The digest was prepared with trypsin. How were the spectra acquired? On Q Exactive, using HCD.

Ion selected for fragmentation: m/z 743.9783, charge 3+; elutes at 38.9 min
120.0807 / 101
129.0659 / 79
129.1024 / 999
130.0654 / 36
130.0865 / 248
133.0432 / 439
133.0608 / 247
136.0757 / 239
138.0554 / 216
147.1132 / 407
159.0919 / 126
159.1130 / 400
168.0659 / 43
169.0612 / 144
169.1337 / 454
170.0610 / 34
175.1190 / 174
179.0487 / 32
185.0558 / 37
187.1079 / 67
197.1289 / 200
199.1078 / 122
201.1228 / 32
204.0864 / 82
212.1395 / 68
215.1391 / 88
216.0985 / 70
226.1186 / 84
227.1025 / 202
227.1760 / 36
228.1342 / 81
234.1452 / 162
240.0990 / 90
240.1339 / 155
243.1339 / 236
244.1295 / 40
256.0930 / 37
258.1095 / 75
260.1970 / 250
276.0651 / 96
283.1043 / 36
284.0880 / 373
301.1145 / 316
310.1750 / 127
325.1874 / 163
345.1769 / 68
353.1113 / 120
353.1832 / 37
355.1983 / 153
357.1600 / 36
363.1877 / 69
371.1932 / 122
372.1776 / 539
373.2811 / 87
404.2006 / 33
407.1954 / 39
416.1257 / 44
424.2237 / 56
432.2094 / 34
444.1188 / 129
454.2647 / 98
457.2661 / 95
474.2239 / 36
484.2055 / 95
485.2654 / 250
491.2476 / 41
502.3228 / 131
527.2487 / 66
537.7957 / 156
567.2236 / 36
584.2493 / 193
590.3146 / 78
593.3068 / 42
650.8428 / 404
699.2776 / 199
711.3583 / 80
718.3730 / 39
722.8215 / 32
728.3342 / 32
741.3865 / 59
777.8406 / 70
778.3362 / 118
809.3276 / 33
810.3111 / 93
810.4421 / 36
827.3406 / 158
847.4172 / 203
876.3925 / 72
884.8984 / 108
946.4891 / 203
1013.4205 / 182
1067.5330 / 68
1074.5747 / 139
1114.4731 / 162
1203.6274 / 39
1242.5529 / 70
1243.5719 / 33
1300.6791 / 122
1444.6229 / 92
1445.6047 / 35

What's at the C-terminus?
K (lysine).

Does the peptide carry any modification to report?
Yes, carbamidomethylation on C4 and carbamidomethylation on C15.

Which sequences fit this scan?
EGDC[+57.0215]PVQSDKTWQDC[+57.0215]NYK - secure

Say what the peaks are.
{"129.1024": "y1-H2O", "130.0865": "y1-NH3", "133.0432": "C(cam) immonium", "136.0757": "Y immonium", "147.1132": "y1", "159.0919": "W immonium", "169.0612": "b2-H2O", "284.0880": "b3-H2O", "310.1750": "y2", "325.1874": "internal PVQ", "345.1769": "internal DKT", "357.1600": "internal C[+57.0215]PV", "407.1954": "y3-NH3", "424.2237": "y3", "432.2094": "internal SDKT", "444.1188": "b4-H2O", "527.2487": "internal PVQSD", "567.2236": "y4-NH3", "584.2493": "y4", "699.2776": "y5", "722.8215": "y11++", "777.8406": "y12-H2O++", "778.3362": "y12-NH3++", "809.3276": "y6-H2O", "810.3111": "y6-NH3", "827.3406": "y6", "876.3925": "y14-NH3++", "884.8984": "y14++", "1013.4205": "y7", "1114.4731": "y8", "1242.5529": "y9", "1444.6229": "y11"}

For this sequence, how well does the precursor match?
m/z (calc) = 743.9774; error = +1.2 ppm.